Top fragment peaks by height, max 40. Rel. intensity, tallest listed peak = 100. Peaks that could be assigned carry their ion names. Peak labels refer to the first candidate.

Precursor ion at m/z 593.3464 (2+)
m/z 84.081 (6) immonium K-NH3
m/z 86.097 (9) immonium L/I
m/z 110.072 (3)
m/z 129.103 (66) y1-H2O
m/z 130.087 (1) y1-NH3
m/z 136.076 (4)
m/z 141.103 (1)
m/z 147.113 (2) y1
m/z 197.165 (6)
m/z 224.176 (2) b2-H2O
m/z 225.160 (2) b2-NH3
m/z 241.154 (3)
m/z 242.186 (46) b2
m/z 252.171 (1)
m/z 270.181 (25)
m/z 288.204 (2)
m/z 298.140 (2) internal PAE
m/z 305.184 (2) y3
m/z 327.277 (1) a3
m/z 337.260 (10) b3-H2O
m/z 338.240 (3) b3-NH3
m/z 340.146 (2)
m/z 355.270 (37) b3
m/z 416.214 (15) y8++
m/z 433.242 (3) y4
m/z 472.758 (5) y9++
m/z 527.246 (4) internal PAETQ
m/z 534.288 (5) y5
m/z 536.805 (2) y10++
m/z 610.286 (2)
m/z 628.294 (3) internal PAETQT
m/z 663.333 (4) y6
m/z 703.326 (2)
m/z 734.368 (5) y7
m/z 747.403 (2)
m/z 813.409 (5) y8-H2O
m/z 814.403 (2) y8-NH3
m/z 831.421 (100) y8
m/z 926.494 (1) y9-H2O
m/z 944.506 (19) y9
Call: LKIPAETQTGK - near certain, 99%
Modifications: none
Molecular formula: C52H92N14O17
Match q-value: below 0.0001
Source protein: Chaperone protein DnaJ (dnaJ, Q7N8Y3)
Protein positions: 287-297
Species: Photorhabdus laumondii
Observed mass: 1184.678 Da

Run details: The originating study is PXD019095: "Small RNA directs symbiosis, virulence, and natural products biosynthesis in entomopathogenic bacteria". Sample: Photorhabdus laumondii. The study examines how the Hfq-dependent small RNA ArcZ controls specialized metabolite production in entomopathogenic bacteria by base-pairing with the mRNA of the repressor HexA. Label-free proteomics of bacterial cell pellets was used alongside transcriptomics to describe the regulon. Digest: trypsin. The peptides were measured on Q Exactive.